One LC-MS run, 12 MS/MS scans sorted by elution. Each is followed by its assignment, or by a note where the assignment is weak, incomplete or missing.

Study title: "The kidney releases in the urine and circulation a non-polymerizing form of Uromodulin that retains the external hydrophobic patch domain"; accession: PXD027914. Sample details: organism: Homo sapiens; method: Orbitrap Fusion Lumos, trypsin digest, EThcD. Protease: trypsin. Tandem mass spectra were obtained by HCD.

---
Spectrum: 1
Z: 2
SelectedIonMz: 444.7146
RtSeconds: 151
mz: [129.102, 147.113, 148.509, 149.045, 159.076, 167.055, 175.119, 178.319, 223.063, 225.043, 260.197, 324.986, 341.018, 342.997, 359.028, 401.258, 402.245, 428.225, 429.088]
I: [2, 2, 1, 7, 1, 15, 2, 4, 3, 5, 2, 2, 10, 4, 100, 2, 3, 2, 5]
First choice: VFADGHDK
Estimated confidence: very low
Identified fragments:
129.102 → y1-H2O
147.113 → y1

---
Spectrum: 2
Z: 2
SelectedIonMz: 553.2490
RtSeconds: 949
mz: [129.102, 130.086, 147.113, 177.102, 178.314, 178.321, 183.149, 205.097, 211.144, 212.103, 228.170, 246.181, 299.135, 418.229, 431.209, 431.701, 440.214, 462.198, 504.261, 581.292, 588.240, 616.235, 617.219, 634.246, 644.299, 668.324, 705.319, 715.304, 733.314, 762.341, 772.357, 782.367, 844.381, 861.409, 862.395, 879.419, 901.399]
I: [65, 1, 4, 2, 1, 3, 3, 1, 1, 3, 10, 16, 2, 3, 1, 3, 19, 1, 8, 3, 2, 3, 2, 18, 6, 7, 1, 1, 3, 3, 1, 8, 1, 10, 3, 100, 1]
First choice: GFEQPNEER
Estimated confidence: low
Identified fragments:
177.102 → a2
205.097 → b2
462.198 → b4
644.299 → y5
772.357 → y6
901.399 → y7

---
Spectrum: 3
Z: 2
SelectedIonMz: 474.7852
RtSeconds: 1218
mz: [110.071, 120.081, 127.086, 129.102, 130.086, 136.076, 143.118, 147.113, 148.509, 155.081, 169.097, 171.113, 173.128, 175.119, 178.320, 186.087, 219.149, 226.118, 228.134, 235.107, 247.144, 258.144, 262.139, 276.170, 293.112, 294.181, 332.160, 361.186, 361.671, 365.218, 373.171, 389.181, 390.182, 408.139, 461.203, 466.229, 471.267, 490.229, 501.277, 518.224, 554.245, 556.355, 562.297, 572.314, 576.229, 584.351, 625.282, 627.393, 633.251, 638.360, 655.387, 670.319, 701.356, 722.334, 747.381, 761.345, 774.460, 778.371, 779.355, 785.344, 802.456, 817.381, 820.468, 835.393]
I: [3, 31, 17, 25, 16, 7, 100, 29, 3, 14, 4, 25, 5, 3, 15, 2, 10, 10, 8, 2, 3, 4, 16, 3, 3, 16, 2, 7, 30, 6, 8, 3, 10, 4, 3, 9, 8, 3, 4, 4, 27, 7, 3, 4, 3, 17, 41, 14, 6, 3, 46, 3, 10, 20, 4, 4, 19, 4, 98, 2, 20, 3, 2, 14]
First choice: RQSVLAFK
Estimated confidence: moderate
Identified fragments:
120.081 → immonium F
129.102 → y1-H2O
130.086 → y1-NH3
147.113 → y1
276.170 → y2-H2O
294.181 → y2
365.218 → y3
471.267 → b4
556.355 → a5
584.351 → b5
627.393 → a6
638.360 → b6-NH3
655.387 → b6
774.460 → a7
802.456 → b7

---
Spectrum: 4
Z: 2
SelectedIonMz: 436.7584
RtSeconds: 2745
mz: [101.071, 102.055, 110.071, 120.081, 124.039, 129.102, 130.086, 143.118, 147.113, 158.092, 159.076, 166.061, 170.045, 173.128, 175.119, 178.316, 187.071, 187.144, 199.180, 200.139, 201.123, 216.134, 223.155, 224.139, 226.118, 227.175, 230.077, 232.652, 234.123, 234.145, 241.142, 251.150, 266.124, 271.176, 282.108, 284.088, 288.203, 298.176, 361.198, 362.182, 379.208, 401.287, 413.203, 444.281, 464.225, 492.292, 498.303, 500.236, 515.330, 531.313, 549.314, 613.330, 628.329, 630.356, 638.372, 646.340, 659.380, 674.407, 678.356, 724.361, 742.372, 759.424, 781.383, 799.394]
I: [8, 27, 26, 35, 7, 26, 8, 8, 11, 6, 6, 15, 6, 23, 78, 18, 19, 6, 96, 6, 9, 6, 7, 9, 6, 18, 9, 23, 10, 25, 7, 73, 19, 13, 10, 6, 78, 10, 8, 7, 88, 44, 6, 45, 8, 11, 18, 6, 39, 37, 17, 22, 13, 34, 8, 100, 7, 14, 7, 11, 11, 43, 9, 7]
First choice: LLDSPLSK
Estimated confidence: high
Error: +0.9 ppm; Intensity explained: 32%; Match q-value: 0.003
Identified fragments:
129.102 → y1-H2O
130.086 → y1-NH3
147.113 → y1
199.180 → a2
216.134 → y2-H2O
227.175 → b2
234.145 → y2
298.176 → internal-SPL
413.203 → internal-LDSP
444.281 → y4
531.313 → y5
628.329 → y6-H2O
646.340 → y6
759.424 → y7
Another precursor seems to contribute: IHQLGEDNLLR [z=3] - y1 175.119, b2 251.150, y2 288.203, b3 379.208, y3 401.287, b4 492.292, y4 515.330, b5 549.314, y5 630.356, b6 678.356

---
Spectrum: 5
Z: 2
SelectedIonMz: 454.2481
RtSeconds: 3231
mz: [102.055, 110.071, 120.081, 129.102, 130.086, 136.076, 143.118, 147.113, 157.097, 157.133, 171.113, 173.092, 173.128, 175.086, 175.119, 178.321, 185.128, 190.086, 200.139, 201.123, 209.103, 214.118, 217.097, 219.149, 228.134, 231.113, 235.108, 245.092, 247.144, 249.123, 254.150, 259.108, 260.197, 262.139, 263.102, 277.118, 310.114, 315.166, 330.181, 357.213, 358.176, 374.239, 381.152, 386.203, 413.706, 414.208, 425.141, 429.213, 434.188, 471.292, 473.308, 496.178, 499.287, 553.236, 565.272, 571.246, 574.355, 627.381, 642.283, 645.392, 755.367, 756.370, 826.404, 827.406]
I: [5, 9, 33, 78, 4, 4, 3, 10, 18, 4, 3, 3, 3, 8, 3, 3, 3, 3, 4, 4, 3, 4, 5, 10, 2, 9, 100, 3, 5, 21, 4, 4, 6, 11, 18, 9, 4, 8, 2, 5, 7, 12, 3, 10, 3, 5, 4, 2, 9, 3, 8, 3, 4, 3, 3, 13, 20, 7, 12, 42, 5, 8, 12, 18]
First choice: DFATVNIK
Estimated confidence: high
Error: +0.6 ppm; Intensity explained: 59%; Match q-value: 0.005
Identified fragments:
120.081 → immonium F
129.102 → y1-H2O
130.086 → y1-NH3
147.113 → y1
173.092 → internal-AT
173.128 → internal-TV-CO
200.139 → internal-NI-CO
201.123 → internal-TV
214.118 → internal-VN
228.134 → internal-NI
235.108 → a2
245.092 → b2-H2O
260.197 → y2
263.102 → b2
315.166 → internal-TVN
357.213 → y3-NH3
374.239 → y3
386.203 → internal-ATVN
473.308 → y4
574.355 → y5
627.381 → y6-H2O
645.392 → y6
Another precursor seems to contribute: GVEFVALAHGDDK [z=3] - b2 157.097, y2 262.139, y4 434.188, y5 571.246, y6 642.283, y7 755.367, y8 826.404

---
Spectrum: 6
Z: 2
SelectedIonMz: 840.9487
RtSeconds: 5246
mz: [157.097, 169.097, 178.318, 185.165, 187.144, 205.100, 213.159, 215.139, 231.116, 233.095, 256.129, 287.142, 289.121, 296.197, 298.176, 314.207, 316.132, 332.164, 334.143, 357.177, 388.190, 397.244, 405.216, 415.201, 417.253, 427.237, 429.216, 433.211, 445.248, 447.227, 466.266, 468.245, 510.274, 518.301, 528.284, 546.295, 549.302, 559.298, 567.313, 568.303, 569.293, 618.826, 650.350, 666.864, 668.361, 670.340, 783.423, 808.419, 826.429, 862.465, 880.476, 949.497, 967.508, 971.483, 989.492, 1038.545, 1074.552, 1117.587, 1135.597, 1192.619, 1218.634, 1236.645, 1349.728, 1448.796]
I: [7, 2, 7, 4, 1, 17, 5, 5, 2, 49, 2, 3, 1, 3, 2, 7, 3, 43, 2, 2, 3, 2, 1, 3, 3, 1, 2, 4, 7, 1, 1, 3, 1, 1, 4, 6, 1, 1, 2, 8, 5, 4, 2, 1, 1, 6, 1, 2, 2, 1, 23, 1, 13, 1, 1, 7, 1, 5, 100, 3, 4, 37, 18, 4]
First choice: TMVITPASPLTTGTYK
Estimated confidence: high
Error: +1.4 ppm; Intensity explained: 88%; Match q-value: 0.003
Identified fragments:
169.097 → internal-PA
185.165 → internal-VI-CO
187.144 → internal-IT-CO
205.100 → a2
213.159 → internal-VI
215.139 → internal-IT
231.116 → internal-MV
233.095 → b2
256.129 → internal-PAS
296.197 → internal-VIT-H2O
298.176 → internal-SPL
314.207 → internal-VIT
332.164 → b3
357.177 → internal-TPAS
417.253 → a4
427.237 → b4-H2O
445.248 → b4
466.266 → internal-PASPL
468.245 → y4
518.301 → a5
528.284 → b5-H2O
546.295 → b5
559.298 → y11-H2O^2+
567.313 → internal-PASPLT
568.303 → y11^2+
569.293 → y5
618.826 → y12^2+
670.340 → y6
783.423 → y7
862.465 → y8-H2O
880.476 → y8
949.497 → y9-H2O
967.508 → y9
1038.545 → y10
1117.587 → y11-H2O
1135.597 → y11
1218.634 → y12-H2O
1236.645 → y12
1349.728 → y13
1448.796 → y14

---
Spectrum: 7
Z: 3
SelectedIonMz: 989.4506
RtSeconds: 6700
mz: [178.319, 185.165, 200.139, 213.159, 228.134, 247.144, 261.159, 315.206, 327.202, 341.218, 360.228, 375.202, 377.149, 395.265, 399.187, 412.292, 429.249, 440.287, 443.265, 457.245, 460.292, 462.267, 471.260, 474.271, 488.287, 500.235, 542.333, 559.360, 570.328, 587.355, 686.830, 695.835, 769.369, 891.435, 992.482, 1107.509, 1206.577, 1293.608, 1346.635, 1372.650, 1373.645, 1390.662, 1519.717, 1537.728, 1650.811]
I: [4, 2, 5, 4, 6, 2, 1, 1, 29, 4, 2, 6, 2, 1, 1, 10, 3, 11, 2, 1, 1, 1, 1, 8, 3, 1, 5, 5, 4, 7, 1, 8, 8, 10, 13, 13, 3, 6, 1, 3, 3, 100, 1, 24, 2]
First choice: no reliable match
Some peaks fit a peptide that may have been co-isolated: VLNIFPSVDTPTC[Carbamidomethyl]ATSVR [z=2] - b2 213.159, b3 327.202, b4 440.287, y4 462.267, b5 587.355, y8 891.435, y9 992.482, y10 1107.509, y11 1206.577, y12 1293.608, y13 1390.662, y14 1537.728, y15 1650.811

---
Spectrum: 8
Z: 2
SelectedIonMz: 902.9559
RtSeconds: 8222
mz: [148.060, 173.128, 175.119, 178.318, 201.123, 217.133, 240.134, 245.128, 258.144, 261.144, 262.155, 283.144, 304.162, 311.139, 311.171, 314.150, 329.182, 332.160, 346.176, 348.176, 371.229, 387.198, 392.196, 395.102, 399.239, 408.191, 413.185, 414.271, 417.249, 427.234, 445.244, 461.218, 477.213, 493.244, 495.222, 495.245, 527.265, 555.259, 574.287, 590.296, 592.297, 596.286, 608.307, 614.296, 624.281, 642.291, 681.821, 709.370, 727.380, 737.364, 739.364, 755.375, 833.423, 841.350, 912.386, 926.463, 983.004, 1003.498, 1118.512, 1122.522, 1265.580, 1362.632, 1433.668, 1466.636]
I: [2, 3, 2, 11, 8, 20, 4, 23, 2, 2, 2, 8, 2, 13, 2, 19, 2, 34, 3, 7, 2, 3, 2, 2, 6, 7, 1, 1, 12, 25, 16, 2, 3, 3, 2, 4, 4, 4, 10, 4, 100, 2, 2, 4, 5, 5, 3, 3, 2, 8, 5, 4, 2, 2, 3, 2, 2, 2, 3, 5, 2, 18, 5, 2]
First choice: unidentified

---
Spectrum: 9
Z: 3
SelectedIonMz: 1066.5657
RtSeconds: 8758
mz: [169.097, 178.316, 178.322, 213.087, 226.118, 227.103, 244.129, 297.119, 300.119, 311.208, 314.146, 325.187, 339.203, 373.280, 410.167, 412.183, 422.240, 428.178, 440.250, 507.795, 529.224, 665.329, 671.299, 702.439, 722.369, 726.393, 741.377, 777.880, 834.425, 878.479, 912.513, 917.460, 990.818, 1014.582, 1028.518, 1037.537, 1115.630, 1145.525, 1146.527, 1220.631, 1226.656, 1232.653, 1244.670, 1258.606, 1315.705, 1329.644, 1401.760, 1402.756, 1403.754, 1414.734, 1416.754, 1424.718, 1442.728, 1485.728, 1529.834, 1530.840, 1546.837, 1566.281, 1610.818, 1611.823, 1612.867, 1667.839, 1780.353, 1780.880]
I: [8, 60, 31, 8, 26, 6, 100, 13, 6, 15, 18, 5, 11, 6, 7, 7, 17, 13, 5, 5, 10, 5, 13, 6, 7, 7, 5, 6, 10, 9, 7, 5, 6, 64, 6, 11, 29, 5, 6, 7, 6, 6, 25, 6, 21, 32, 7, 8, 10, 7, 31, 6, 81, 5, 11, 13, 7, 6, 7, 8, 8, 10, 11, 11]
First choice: no reliable match

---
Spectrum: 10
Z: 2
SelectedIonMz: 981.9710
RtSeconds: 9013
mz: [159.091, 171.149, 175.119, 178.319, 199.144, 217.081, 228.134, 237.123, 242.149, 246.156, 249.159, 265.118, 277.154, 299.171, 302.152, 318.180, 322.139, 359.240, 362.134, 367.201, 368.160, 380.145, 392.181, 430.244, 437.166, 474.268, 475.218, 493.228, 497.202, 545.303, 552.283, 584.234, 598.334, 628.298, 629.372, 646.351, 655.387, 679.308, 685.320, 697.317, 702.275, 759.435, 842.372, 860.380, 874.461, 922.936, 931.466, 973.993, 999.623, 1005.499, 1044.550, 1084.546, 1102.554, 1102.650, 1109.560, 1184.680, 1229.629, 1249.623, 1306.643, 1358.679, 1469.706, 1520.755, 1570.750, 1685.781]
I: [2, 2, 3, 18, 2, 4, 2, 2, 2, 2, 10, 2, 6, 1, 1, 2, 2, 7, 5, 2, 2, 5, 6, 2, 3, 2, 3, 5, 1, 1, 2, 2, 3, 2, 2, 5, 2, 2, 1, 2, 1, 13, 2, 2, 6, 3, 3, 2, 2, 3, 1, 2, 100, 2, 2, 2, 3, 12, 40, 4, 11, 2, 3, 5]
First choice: no reliable match

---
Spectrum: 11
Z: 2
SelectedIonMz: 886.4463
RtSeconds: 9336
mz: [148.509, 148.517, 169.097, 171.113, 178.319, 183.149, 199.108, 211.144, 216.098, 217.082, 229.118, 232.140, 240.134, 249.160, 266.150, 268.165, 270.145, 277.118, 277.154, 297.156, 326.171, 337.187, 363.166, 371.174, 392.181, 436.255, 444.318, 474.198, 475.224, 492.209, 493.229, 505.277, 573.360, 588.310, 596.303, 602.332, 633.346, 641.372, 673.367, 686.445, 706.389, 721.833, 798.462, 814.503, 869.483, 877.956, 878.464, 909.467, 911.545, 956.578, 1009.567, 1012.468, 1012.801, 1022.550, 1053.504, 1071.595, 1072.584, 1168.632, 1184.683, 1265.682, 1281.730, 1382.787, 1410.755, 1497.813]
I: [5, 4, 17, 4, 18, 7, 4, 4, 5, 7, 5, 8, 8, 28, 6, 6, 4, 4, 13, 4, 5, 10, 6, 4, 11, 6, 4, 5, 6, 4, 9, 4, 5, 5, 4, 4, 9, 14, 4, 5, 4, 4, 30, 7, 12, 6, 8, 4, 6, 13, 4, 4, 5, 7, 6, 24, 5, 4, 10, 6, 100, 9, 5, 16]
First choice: no reliable match

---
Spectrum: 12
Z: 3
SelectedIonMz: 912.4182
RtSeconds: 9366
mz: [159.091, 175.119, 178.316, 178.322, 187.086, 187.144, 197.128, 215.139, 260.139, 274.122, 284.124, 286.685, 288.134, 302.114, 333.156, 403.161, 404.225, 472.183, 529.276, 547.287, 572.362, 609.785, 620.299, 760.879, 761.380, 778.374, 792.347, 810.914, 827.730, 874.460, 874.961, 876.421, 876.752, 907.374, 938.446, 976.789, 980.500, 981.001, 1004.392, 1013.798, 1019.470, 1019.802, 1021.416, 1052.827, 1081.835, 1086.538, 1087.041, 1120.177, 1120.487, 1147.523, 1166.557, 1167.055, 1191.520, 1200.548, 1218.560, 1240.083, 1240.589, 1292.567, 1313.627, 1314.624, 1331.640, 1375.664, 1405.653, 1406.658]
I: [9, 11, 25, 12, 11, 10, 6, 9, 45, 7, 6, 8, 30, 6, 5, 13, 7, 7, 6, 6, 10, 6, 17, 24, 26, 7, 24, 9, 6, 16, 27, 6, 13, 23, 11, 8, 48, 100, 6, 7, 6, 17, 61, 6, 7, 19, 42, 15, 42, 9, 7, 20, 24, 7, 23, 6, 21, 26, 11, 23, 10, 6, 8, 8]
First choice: no reliable match
Some peaks fit a peptide that may have been co-isolated: TIQGFLGDEGEALLTAVNDGDSEASAR [z=3] - y1 175.119, b2 215.139, y4 404.225, b5 547.287, y6 620.299, y8 792.347, y9 907.374, y10 1021.416, y11 1120.487, b11 1147.523, y12 1191.520, b12 1218.560, y13 1292.567, b13 1331.640, y14 1405.653